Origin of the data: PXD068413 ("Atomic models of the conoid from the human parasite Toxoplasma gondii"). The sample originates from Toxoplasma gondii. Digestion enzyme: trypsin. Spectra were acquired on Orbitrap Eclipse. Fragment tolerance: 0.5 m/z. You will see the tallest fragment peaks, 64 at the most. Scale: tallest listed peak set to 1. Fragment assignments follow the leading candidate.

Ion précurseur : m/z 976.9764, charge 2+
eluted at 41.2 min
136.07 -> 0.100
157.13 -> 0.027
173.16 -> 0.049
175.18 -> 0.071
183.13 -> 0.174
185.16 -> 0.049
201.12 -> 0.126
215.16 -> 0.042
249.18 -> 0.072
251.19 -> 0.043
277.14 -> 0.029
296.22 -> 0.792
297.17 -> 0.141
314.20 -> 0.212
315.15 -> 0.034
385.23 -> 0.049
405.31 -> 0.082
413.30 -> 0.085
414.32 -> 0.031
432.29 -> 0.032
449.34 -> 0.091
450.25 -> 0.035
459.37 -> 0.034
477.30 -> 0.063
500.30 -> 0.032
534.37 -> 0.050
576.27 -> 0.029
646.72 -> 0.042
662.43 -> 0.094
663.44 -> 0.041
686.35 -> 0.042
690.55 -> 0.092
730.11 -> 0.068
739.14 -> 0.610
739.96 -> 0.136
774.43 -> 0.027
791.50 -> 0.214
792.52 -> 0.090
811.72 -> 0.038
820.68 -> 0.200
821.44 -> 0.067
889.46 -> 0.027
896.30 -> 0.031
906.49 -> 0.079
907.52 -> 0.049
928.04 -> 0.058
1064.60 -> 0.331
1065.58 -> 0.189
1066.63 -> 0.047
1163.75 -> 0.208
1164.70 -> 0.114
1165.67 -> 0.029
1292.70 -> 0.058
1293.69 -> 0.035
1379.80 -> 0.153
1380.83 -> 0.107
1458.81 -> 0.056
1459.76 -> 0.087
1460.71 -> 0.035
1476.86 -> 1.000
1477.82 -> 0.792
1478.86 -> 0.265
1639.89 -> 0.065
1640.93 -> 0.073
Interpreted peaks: imm(Y) (136.07), y1-H2O+ (157.13), a2+ (173.16), y1+ (175.18), b2-H2O+ (183.13), b2+ (201.12), b3-H2O+ (296.22), b3+ (314.20), y3+ (405.31), a4+ (449.34), b4-H2O+ (459.37), b4+ (477.30), y4+ (534.37), y5+ (662.43), y5+ 13C (663.44), y12++ (690.55), y13++ (739.14), y6-NH3+ (774.43), y6+ (791.50), y6+ 13C (792.52), y14++ (820.68), y7+ (906.49), y7+ 13C (907.52), y9+ (1064.60), y9+ 13C (1065.58), y10+ (1163.75), y10+ 13C (1164.70), y11+ (1292.70), y11+ 13C (1293.69), y12+ (1379.80), y12+ 13C (1380.83), y13-H2O+ (1458.81), y13-NH3+ (1459.76), y13-NH3+ 13C (1460.71), y13+ (1476.86), y13+ 13C (1477.82), y14+ (1639.89), y14+ 13C (1640.93)
Likeliest peptide: VTLYPSEVSADEKETER
Certainty: 0.99
Mods: none; Chemical formula: C83H133N21O33; Theoretical neutral mass: 1951.9375 Da; Intensity explained: 81%; Backbone bonds with an ion: 13 of 16; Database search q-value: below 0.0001; Measured neutral mass: 1951.938 Da; Stretches of unproven order: V1-T2, S9-A10, T15-E16